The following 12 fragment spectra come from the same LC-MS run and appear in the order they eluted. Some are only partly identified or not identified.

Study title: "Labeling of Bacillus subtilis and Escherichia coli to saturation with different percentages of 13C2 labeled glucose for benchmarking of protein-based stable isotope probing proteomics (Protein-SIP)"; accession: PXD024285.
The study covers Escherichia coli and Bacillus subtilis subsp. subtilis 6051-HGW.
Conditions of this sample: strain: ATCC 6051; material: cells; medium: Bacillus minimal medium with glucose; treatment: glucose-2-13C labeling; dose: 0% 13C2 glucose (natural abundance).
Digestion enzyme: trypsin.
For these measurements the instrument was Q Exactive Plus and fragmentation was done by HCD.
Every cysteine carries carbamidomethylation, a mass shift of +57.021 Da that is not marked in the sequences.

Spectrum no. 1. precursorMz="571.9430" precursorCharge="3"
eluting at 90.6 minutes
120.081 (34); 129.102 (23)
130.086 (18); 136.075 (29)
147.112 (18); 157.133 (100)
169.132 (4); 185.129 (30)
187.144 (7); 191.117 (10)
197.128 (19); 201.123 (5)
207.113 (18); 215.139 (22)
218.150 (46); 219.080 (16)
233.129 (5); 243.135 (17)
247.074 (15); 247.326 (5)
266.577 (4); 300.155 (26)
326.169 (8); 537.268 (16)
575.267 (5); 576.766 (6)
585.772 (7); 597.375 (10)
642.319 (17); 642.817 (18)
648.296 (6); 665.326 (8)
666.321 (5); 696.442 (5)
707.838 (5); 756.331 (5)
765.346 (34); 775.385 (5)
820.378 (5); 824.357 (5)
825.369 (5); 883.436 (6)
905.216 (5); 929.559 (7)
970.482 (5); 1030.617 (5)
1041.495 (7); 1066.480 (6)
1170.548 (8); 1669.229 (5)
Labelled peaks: -
Proposed peptides: no reliable match

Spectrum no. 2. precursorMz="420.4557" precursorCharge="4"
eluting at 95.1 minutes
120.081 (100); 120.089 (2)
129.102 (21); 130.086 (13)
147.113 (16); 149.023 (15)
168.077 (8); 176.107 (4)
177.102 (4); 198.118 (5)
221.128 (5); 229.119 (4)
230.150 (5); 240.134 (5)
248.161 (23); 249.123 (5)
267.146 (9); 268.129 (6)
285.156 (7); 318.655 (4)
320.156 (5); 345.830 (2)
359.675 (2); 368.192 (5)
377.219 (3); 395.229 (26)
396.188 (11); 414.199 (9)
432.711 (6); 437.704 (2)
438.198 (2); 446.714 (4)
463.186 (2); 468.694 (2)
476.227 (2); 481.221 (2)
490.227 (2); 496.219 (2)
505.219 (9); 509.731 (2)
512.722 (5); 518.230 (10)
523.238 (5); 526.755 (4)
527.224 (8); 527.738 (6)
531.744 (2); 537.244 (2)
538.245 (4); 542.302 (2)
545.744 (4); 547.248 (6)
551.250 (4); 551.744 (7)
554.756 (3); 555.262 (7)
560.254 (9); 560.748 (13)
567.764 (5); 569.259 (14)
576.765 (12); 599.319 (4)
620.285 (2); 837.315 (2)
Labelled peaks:
mz,ion
120.081,immonium F
129.102,y1-H2O
130.086,y1-NH3
147.113,y1
168.077,b2-H2O
198.118,y3²⁺
221.128,internal FT-CO
229.119,internal VE
230.150,y2-H2O
248.161,y2
249.123,internal FT
267.146,b3-H2O
268.129,b3-NH3
285.156,b3
377.219,y3-H2O
395.229,y3
396.188,b4-H2O
414.199,b4
468.694,y8-H2O²⁺
518.230,y9-H2O²⁺
542.302,y4
567.764,y10-H2O²⁺
576.765,y10²⁺
599.319,y5
Proposed peptides: {"QGVEIVVESTGFFTK plus a calcium ion in place of two protons (+37.947 Da), site not determined": 0.90}

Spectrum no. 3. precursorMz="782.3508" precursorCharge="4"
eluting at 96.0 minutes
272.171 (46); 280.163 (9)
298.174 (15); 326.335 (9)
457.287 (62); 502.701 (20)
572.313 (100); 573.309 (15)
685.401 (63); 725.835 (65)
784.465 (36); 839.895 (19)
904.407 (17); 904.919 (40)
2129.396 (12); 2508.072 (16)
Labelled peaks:
mz,ion
272.171,y2
280.163,internal TPV-H2O
298.174,internal TPV
457.287,y4
572.313,y5
685.401,y6
725.835,y13²⁺
784.465,y7
839.895,y15²⁺
904.407,y16²⁺
Proposed peptides: {"TTPVTWDMNCLEEVCGACSMVIN(deam)GKPR": 0.90}

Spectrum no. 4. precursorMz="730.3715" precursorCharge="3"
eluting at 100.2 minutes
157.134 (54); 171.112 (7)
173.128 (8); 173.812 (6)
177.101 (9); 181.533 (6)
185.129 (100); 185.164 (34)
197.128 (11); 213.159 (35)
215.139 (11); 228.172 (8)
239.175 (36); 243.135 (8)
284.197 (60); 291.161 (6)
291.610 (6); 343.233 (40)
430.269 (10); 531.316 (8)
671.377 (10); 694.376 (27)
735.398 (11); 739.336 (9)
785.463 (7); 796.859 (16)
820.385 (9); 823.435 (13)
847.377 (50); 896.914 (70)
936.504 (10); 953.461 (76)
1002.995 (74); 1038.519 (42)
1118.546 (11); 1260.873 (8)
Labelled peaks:
mz,ion
157.134,a2
171.112,internal AV
185.129,b2
185.164,internal VL-CO
197.128,internal PV
213.159,internal VL
215.139,internal IE-CO
228.172,y2-H2O
243.135,internal IE
284.197,b3
343.233,y3
430.269,y4
531.316,y5
694.376,y6
739.336,y12²⁺
796.859,y13²⁺
823.435,y7
847.377,y14²⁺
896.914,y15²⁺
936.504,y8
953.461,y16²⁺
1002.995,y17²⁺
1038.519,y18²⁺
Proposed peptides: {"IAVLVTDQFEDIEYTSPVK + a sodium ion in place of a proton (+21.982 Da) (site open)": 0.90}

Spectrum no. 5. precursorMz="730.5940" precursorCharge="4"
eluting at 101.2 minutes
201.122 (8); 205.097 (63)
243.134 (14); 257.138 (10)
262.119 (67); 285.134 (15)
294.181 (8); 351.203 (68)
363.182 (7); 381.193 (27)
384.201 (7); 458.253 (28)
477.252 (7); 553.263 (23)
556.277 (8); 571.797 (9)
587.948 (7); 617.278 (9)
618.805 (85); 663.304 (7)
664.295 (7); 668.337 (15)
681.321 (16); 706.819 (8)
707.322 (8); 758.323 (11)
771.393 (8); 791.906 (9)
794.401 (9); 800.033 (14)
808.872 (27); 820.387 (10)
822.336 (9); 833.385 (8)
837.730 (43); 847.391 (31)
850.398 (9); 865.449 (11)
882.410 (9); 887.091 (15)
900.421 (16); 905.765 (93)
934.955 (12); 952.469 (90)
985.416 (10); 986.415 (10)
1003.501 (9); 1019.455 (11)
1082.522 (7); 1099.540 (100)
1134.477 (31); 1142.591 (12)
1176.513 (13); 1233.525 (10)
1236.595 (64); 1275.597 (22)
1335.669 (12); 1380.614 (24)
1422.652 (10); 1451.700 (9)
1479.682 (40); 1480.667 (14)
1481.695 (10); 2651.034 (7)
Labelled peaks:
mz,ion
205.097,b2
243.134,internal IE
257.138,internal HF-CO
262.119,b3
285.134,internal HF
294.181,y2
351.203,y3
384.201,internal FVH
553.263,y5
618.805,y11²⁺
663.304,y6-H2O
664.295,y6-NH3
668.337,y12²⁺
681.321,y6
794.401,y7
800.033,y21³⁺
833.385,b15-H2O²⁺
837.730,y22³⁺
865.449,y8
905.765,y24³⁺
952.469,y9
1019.455,b18-NH3²⁺
1082.522,y10-NH3
1099.540,y10
1236.595,y11
1335.669,y12
1422.652,y25-H2O²⁺
Proposed peptides: {"GFGFIEREN(deam)GDDVFVHFSAIQSDGFK": 0.85, "anything else": 0.15}

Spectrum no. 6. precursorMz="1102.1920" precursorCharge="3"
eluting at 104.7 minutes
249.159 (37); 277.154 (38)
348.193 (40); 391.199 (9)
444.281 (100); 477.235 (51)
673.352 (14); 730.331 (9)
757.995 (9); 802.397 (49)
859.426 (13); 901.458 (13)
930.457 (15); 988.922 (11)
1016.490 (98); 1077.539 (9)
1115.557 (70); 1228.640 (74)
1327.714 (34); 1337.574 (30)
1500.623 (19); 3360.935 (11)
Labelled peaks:
mz,ion
249.159,a2
277.154,b2
348.193,b3
391.199,internal QYV
444.281,y4
477.235,b4
673.352,y6
802.397,y7
859.426,b8
901.458,y8
930.457,b9
1016.490,y9
1077.539,b10
1115.557,y10
1228.640,y11
1327.714,y12
Proposed peptides: {"YIAEPPSTAFESGGDYQYVLVDVENDPTVK at M+1": 0.90}

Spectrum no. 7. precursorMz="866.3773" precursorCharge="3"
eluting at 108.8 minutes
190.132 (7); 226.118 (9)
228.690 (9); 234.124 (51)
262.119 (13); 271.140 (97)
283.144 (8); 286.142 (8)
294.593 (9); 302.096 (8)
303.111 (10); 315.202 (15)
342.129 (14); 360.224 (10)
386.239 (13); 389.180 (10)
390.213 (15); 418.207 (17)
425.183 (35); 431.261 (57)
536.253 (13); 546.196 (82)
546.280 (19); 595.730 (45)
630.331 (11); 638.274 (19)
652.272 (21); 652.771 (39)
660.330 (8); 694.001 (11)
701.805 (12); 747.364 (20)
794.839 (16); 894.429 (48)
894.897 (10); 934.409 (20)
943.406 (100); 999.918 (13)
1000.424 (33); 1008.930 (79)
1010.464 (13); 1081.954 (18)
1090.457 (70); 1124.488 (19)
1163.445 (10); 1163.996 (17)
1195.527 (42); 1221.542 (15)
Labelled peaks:
mz,ion
234.124,internal NF-CO
262.119,internal NF
271.140,b3
286.142,internal VAD
302.096,internal ADD
360.224,y3
390.213,a4
418.207,b4
425.183,internal NFY
431.261,y4
546.280,y5
660.330,y6
747.364,y7
894.429,y8
894.897,y16²⁺
934.409,y17-H2O²⁺
943.406,y17²⁺
999.918,y18-H2O²⁺
1000.424,y18-NH3²⁺
1008.930,y18²⁺
1081.954,y19-NH3²⁺
1090.457,y19²⁺
1124.488,y10
1163.996,y20²⁺
1195.527,y11
Proposed peptides: {"GVNFYMPEDVLVADDFSNDANVK with a calcium ion in place of two protons (+37.947 Da); the site is not settled": 0.90}

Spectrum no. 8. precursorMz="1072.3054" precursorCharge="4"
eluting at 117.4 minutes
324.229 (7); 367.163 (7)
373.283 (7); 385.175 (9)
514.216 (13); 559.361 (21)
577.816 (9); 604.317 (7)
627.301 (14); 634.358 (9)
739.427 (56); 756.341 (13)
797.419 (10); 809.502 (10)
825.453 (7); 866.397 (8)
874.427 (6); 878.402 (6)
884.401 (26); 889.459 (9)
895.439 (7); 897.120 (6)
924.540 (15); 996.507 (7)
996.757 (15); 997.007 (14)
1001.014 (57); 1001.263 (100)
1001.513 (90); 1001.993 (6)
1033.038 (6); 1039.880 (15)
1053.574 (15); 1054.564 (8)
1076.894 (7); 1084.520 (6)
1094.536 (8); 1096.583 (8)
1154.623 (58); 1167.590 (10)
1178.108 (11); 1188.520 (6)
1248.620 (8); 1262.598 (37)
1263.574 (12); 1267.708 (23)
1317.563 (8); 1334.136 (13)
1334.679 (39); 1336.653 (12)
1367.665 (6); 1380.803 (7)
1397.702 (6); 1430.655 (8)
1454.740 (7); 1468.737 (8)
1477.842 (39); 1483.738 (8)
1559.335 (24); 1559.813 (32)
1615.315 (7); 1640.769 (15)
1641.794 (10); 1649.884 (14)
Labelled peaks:
mz,ion
324.229,internal PII
373.283,y3
385.175,internal PEGT
514.216,internal PEGTE
559.361,y4
577.816,y9²⁺
627.301,internal PEGTEL
634.358,y10²⁺
739.427,y12²⁺
797.419,b8
809.502,y6
825.453,y14²⁺
924.540,y7
1001.014,y34⁴⁺
1001.263,y34⁴⁺ isotope
1001.513,y34⁴⁺ 2nd isotope
1039.880,y26³⁺
1053.574,y8
1096.583,y19²⁺
1154.623,y9
1167.590,b11
1178.108,y20²⁺
1267.708,y10
1380.803,y11
1397.702,y23²⁺
1477.842,y12
1559.335,y26²⁺
1649.884,y14
Proposed peptides: {"LGIPEGTELEQPIIEFYYKDDALGDPLITEDHIWLLK at M+2": 0.90}

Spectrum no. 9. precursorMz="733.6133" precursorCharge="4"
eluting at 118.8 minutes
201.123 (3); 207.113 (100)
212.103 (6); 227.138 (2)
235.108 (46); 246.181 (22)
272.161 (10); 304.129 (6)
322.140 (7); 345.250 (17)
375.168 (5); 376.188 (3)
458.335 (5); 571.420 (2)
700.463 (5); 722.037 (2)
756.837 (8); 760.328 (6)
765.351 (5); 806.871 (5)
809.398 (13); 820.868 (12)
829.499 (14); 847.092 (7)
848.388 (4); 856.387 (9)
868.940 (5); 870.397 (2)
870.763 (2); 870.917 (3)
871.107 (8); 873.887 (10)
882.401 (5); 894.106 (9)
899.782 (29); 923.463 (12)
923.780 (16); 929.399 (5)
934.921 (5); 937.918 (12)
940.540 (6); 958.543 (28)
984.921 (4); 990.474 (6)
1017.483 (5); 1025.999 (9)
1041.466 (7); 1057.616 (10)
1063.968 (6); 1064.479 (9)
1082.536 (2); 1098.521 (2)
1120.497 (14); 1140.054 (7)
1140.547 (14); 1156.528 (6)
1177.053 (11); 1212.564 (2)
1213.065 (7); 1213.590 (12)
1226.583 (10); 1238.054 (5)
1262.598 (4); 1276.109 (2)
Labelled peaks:
mz,ion
207.113,a2
235.108,b2
246.181,y2
272.161,internal SAL
304.129,b3-H2O
322.140,b3
345.250,y3
375.168,b4-H2O
376.188,internal LFD
458.335,y4
571.420,y5
700.463,y6
829.499,y7
940.540,y8-H2O
958.543,y8
990.474,y17²⁺
1017.483,y18-NH3²⁺
1025.999,y18²⁺
1057.616,y9
1082.536,y19²⁺
1140.054,y20²⁺
1140.547,y20²⁺ isotope
1213.590,y21²⁺
Proposed peptides: {"YASALFDIANESAQLNQVEEELIVVK with a calcium ion in place of two protons (+37.947 Da) (unlocalised)": 0.90}

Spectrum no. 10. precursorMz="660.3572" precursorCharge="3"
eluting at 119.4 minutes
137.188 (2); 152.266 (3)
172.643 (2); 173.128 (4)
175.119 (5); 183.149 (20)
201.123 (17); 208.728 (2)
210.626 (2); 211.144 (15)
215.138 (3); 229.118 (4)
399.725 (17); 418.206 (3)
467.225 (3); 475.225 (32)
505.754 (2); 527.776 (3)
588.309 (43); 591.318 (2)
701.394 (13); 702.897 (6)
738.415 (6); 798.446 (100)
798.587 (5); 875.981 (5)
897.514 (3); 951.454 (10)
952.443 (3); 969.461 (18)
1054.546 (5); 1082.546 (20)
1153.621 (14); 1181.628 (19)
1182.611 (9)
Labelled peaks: -
Proposed peptides: no peptide assigned

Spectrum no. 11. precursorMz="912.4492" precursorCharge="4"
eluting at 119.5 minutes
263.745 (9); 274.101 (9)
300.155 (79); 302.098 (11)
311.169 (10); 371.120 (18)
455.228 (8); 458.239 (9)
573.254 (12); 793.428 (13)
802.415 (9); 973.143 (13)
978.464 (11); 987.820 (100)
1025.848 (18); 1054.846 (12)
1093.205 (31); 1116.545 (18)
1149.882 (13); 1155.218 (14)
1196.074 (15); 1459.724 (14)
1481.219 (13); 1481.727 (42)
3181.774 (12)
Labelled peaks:
mz,ion
274.101,internal ADS
300.155,b3
302.098,internal DAD
311.169,internal PVN
458.239,internal PVNF
573.254,b6
793.428,y6
987.820,y26³⁺
1116.545,y30³⁺
1196.074,y21²⁺
1481.219,y26²⁺
1481.727,y26²⁺ isotope
Proposed peptides: {"ALDADSIPVNFLHAIDGTPLEGVNELNPLYCLK, carrying a calcium ion in place of two protons (+37.947 Da) at an undetermined site": 0.40, "anything else": 0.60}

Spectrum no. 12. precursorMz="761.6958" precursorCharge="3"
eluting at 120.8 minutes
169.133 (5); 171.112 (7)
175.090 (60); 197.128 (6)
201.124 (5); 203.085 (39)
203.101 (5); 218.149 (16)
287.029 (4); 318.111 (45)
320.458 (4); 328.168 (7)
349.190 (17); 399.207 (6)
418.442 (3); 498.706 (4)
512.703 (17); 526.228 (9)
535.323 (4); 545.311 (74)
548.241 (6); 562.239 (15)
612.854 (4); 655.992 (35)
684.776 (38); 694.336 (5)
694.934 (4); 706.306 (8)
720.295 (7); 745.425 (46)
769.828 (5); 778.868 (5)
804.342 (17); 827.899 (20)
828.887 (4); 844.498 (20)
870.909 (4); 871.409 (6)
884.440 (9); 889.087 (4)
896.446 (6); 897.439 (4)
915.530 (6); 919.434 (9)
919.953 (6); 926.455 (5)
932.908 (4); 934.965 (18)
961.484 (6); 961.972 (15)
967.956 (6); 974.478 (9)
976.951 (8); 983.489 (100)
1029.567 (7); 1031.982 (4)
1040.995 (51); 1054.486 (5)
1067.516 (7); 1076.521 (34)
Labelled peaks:
mz,ion
169.133,internal PV-CO
171.112,internal AV
175.090,a2
197.128,internal PV
201.124,y2-NH3
203.085,b2
218.149,y2
318.111,b3
328.168,internal PVM
349.190,y3
399.207,internal PVMA
545.311,y5
655.992,y18³⁺
694.336,y19³⁺
745.425,y7
827.899,y15²⁺
844.498,y8
884.440,y16²⁺
915.530,y9
926.455,y17-NH3²⁺
934.965,y17²⁺
974.478,y18-H2O²⁺
983.489,y18²⁺
1029.567,y10
1031.982,y19-H2O²⁺
1040.995,y19²⁺
1067.516,y20-H2O²⁺
1076.521,y20²⁺
Proposed peptides: {"MADPTIVEEVMNAVSIPVMAK, carrying a calcium ion in place of two protons (+37.947 Da) at an undetermined site": 0.90}